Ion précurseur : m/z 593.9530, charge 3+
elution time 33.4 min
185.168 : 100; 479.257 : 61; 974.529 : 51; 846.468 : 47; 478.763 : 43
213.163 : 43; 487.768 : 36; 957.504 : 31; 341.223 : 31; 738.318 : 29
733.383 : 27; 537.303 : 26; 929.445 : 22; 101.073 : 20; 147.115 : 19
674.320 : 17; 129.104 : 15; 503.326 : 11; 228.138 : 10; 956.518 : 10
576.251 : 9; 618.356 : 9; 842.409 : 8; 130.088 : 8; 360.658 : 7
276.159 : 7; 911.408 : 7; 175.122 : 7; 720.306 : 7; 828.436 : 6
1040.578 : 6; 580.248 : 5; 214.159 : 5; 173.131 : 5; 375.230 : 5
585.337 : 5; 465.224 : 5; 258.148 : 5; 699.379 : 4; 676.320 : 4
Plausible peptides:
1. LNDRVEDSIGTM[+15.9949]EER (secure)
Modifications: oxidation on M12
Calculated mass: 1778.8105 Da
Mass error: +15.0 ppm
Explained intensity: 15%
Protein's organism: Brochothrix thermosphacta
Peak annotations:
mz,ion
175.122,y1
228.138,b2
360.658,y6-H2O++
465.224,b8++
580.248,y4
674.320,b12++
720.306,y6-H2O
738.318,y6
842.409,b7
929.445,b8
Likely also present: LVQLDDKVEK (2+), giving y1 147.115, b2 213.163, y2 276.159, b3 341.223, y3 375.230, y4 503.326, y5 618.356, y6 733.383, y7 846.468, y8 974.529, b9 1040.578

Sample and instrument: Conditions of this sample: material: bacterial cells; medium: meat simulation medium; time: exponential growth phase. Protease for the digest: trypsin. MS2 spectra: HCD, acquired on Q Exactive HF-X.